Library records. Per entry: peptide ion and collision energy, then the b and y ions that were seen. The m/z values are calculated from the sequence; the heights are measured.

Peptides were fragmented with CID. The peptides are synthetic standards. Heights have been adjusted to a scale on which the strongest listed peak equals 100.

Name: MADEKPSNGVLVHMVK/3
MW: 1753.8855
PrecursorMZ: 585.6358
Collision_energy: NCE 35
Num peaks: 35
203.085 8 b2
246.181 2 y2
307.178 2 y5^2
318.112 7 b3
363.720 16 y6^2
377.222 6 y3
413.254 4 y7^2
441.765 2 y8^2
447.154 7 b4
465.703 4 b9^2
498.787 2 y9^2
514.281 21 y4
515.237 19 b10^2
542.303 11 y10^2
571.779 2 b11^2
575.249 6 b5
590.829 5 y11^2
613.349 33 y5
621.313 1 b12^2
654.876 11 y12^2
689.843 12 b13^2
719.398 20 y13^2
726.433 80 y6
755.363 11 b14^2
759.334 2 b7
776.911 100 y14^2
804.897 24 b15^2
812.430 78 y15^2
825.502 5 y7
873.377 2 b8
882.523 5 y8
930.399 15 b9
1029.467 11 b10
1142.551 2 b11
1180.651 8 y11

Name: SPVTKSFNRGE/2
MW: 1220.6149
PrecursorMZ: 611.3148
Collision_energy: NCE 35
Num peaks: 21
185.092 5 b2
284.160 10 b3
311.651 1 y5^2
355.167 33 y6^2
361.183 2 y3
385.208 19 b4
419.214 4 y7^2
469.738 22 y8^2
475.226 10 y4
509.277 23 b9^2
513.303 14 b5
519.272 24 y9^2
537.788 14 b10^2
567.799 62 y10^2
600.335 6 b6
622.294 15 y5
709.326 100 y6
747.404 3 b7
837.421 36 y7
938.469 57 y8
1037.537 9 y9

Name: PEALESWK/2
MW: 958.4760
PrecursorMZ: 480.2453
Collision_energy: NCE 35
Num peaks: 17
147.113 3 y1
227.103 36 b2
275.137 1 y4^2
298.140 15 b3
331.679 2 y5^2
333.192 6 y2
367.198 10 y6^2
411.224 8 b4
420.224 19 y3
431.719 4 y7^2
540.266 12 b5
549.267 16 y4
627.298 16 b6
662.351 23 y5
733.388 100 y6
813.378 5 b7
862.430 28 y7